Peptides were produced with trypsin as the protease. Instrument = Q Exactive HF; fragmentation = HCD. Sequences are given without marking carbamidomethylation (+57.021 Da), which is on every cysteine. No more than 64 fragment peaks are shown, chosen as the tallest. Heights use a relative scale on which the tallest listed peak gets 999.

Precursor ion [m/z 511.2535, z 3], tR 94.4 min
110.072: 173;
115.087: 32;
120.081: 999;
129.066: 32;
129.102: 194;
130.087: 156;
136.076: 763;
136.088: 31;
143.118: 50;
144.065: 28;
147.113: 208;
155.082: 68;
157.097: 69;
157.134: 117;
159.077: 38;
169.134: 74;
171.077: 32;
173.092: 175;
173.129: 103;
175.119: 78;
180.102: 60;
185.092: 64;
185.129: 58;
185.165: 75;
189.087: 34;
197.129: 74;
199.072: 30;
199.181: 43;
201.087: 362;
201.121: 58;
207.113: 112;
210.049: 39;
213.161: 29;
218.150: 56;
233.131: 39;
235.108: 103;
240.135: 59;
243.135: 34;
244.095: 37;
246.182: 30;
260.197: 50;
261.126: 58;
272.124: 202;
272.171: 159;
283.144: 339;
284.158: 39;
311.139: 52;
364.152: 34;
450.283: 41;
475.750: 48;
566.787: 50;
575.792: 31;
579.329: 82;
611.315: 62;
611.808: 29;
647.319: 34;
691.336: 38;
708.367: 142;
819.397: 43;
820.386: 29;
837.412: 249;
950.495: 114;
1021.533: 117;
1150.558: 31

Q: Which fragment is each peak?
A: y1 +K (147.11); y3 +RF (450.28); y4 +E (579.33); y5 +E (708.37); y6 +E (837.41); y7 +L (950.50); y7^2 (475.75); y8 +A (1021.53); y9^2 +E (575.79); y10^2 +A (611.32); b2 +FY (311.14); y1-18 (129.10); y1-17 (130.09); y5-17 (691.34); y6-18 (819.40); y6-17 (820.39); y9-18^2 (566.79); a2 (283.14); internal AL-28 (157.13); internal AE-28 (173.09); internal AL (185.13); internal AE (201.09); internal YA-28 (207.11); internal YA (235.11); internal LE (243.14); internal AEA (272.12); internal YAE (364.15); Imm-F (120.08); Imm-Y (136.08)

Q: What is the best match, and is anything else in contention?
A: FYAEALEEERFK
Confidence: near certain, 99%

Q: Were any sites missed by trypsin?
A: Total missed: 1 (after R10).

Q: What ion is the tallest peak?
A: The identity of the m/z 120.081 peak is Imm-F: the immonium ion of phenylalanine.